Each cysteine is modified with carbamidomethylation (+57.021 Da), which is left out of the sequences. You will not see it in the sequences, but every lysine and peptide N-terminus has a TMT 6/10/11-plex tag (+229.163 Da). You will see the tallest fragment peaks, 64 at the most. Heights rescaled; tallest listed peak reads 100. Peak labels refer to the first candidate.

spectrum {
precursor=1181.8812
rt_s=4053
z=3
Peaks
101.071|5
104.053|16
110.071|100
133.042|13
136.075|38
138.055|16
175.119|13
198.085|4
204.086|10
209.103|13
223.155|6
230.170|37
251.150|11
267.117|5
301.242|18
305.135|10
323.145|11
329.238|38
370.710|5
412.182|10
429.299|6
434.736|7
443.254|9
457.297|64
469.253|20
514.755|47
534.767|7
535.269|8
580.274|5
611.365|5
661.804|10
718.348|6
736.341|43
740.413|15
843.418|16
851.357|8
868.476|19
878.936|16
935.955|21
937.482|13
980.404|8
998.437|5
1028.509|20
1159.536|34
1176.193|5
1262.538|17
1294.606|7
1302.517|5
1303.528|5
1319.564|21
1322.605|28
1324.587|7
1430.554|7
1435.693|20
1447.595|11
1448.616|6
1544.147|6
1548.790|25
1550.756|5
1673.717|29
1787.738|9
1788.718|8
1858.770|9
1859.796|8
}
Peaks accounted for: y1 = 175.119, y4 = 535.269, y6 = 736.341, y7 = 851.357, y8 = 980.404, y11 = 1262.538, y12 = 1319.564, y13 = 1447.595, y15 = 1673.717, y16 = 1787.738, y17 = 1858.770, y18²⁺ = 998.437, y27²⁺ = 1544.147, b1 = 329.238, b2 = 457.297, b4 = 611.365, b5 = 740.413, b6 = 868.476, b7 = 1028.509, b8 = 1159.536, b9 = 1322.605, b10 = 1435.693, b11 = 1548.790, b12²⁺ = 843.418, b13²⁺ = 878.936, b14²⁺ = 935.955, y12-NH3 = 1302.517, a1 = 301.242, a2 = 429.299, a9 = 1294.606, parent-NH3³⁺ = 1176.193, internal HA = 209.103, internal LH-CO = 223.155, internal LH = 251.150, internal HAN = 323.145, internal QPGE = 412.182, imm(Q) = 101.071, imm(M) = 104.053, imm(H) = 110.071, imm(C(cam)) = 133.042, imm(Y) = 136.075, whole tag = 230.170, y12-NH3 13C = 1303.528
Interpretation: VQPGEQCMYILHANPEQGPGQEDSNCVTR (99%)
Modifications: only the fixed ones; Formula: C144[13C]4H232N43[15N]O51S3; Calculated mass: 3542.6180 Da; Explained intensity: 79%; Cleavages seen: 21 of 28; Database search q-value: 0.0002

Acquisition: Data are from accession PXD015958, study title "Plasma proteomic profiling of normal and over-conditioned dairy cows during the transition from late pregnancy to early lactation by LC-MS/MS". The sample was sourced from Bos taurus. Sample conditions: strain: Holstein; material: blood plasma. Enzyme used for proteolysis: trypsin. What were the spectra measured on? Q Exactive Plus.